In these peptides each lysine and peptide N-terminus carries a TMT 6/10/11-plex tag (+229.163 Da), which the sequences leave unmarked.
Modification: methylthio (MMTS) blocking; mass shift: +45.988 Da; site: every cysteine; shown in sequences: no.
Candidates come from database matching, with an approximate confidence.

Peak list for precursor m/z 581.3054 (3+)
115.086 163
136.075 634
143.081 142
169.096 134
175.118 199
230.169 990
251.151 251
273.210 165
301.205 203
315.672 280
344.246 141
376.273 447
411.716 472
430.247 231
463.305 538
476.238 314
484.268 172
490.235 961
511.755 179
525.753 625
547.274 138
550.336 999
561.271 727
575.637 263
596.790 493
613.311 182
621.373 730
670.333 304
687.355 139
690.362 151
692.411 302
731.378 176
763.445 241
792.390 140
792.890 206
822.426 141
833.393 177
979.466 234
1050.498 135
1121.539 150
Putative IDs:
1. RDEGYEAAASSK (very high, 99%)
PTMs: only the fixed ones; Formula: C68[13C]8H122N18[15N]2O26; Calculated monoisotopic mass: 1740.9048 Da; Mass error: -6.0 ppm; Share of listed intensity explained: 75%; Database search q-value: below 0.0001; Species: Rattus norvegicus; Neutral mass: 1740.894 Da; Order not fixed by the main ion series: R1-D2, Y5-E6
Marked peaks: 115.09 (internal-AA-CO) | 136.08 (immonium Y) | 143.08 (internal-AA) | 230.17 (whole tag) | 251.15 (b(2)++) | 315.67 (b(3)++) | 376.27 (y(1)) | 463.31 (y(2)) | 484.27 (b(2)-NH3) | 490.24 (b(6)++) | 525.75 (b(7)++) | 550.34 (y(3)) | 561.27 (b(8)++) | 596.79 (b(9)++) | 613.31 (b(3)-NH3) | 621.37 (y(4)) | 670.33 (b(4)-NH3) | 687.36 (b(4)) | 692.41 (y(5)) | 763.45 (y(6)) | 833.39 (b(5)-NH3) | 979.47 (b(6)) | 1050.50 (b(7)) | 1121.54 (b(8))

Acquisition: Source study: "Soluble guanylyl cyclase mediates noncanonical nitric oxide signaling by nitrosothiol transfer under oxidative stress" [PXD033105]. Species in the dataset: Mus musculus and Rattus norvegicus. Proteins digested with trypsin, TMT 10-plex labelled, pooled, high-pH RP fractionated; biotinylated (formerly S-nitrosated) peptides enriched by avidin affinity; nano-LC C18 on Orbitrap, data-dependent CID MS/MS. Enzyme used for proteolysis: trypsin. Instrument = Q Exactive HF.